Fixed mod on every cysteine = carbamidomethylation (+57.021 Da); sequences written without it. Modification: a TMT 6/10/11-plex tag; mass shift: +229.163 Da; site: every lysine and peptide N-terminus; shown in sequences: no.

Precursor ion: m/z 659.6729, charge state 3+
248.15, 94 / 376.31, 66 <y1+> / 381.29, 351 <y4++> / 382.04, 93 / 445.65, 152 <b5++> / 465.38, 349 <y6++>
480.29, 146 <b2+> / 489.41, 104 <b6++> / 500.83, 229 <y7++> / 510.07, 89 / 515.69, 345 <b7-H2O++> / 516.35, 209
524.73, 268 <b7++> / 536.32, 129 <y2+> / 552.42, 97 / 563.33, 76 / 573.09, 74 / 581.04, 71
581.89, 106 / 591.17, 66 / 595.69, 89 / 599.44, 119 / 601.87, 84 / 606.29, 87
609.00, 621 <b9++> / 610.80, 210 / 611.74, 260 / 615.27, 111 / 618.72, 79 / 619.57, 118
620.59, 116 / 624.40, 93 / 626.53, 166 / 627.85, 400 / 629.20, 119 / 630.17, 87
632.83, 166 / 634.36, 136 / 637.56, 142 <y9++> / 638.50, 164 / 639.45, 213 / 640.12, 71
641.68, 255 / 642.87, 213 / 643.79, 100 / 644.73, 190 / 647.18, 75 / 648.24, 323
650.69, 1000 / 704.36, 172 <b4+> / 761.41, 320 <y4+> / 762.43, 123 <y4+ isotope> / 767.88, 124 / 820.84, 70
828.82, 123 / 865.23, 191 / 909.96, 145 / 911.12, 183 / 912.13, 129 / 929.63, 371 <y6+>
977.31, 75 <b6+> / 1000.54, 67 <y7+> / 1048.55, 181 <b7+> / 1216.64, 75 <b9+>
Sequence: SYSHWSAPAPQCK - very high, 99%
Modified residues: only the fixed ones
Elemental formula: C83[13C]8H135N21[15N]2O24S
Precursor mass error: -0.6 ppm
Share of listed intensity explained: 38%
Bond coverage: 8 of 12
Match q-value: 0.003
Protein: C4b-binding protein alpha chain (C4BPA, P04003)
Protein positions: 469-481
Taxon: Homo sapiens
Termini: one end was not made by the enzyme
Order taken from the database: S1-Y2, S3-H4, P8-A9, P10-Q11

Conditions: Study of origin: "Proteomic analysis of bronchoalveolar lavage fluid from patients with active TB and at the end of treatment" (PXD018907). The biological material was derived from Homo sapiens. Sample details: material: bronchoalveolar lavage fluid supernatant; mixed groups: active TB pretreatment and end of treatment in one TMT set; extract: albumin and IgG depleted, C18 StageTip fractionated peptides; fraction: fraction 8. The digesting enzyme was trypsin. MS2 spectra: CID, acquired on Orbitrap Fusion Lumos. Fragments were measured at unit resolution, so match them within 0.5 m/z.